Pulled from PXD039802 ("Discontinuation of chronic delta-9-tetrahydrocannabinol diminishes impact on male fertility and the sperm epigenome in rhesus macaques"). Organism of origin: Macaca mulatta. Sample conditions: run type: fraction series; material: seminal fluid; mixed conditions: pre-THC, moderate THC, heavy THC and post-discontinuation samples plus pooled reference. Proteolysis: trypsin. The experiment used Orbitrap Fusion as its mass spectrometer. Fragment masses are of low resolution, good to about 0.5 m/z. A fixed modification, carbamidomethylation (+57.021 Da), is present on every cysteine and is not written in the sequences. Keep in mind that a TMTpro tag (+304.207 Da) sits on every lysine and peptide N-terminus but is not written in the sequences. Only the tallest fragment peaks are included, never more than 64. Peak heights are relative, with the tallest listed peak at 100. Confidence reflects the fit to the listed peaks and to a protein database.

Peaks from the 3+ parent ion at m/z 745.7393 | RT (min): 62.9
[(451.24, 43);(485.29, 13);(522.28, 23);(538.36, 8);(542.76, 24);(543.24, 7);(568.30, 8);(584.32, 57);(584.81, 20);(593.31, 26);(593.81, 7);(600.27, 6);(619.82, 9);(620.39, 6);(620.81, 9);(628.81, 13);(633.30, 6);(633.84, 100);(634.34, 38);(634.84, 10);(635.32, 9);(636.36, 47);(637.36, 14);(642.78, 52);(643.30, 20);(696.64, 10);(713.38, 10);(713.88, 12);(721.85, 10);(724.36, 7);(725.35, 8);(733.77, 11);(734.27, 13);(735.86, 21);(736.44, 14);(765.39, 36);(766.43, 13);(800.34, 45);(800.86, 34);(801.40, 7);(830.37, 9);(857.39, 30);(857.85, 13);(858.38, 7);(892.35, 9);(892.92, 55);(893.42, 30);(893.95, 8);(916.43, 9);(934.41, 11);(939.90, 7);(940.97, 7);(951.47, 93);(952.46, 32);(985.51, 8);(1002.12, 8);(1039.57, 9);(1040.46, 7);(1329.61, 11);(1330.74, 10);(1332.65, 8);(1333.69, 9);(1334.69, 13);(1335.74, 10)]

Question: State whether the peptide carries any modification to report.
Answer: Modifications to report: none.

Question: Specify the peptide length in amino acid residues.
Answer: The peptide has 14 residues.

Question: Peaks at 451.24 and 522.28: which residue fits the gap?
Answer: Peak-to-peak difference 71.04; matches alanine (A), residue mass 71.04.

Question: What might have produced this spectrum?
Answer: {"ASHQQLDTVWENAK": 0.99}

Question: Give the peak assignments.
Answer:
451.24  y1 +K
522.28  y2 +A
636.36  y3 +N
765.39  y4 +E
951.47  y5 +W
633.84  y8^2+ +DTV
600.27  b3 +ASH
485.29  b6^2+ +QQL
542.76  b7^2+ +D
593.31  b8^2+ +T
642.78  b9^2+ +V
735.86  b10^2+ +W
800.34  b11^2+ +E
857.39  b12^2+ +N
892.92  b13^2+ +A
934.41  y5-NH3
584.32  b8-H2O^2+
637.36  y3 M+1
766.43  y4 M+1
952.46  y5 M+1

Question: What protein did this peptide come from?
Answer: NAD(P)(+)--arginine ADP-ribosyltransferase (ART3, A0A5F8AMS9), residues 61 to 74; it is shared, with other genes numbering 1.

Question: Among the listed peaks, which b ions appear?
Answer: b3, b6, b7, b8, b9, b10, b11, b12 and b13.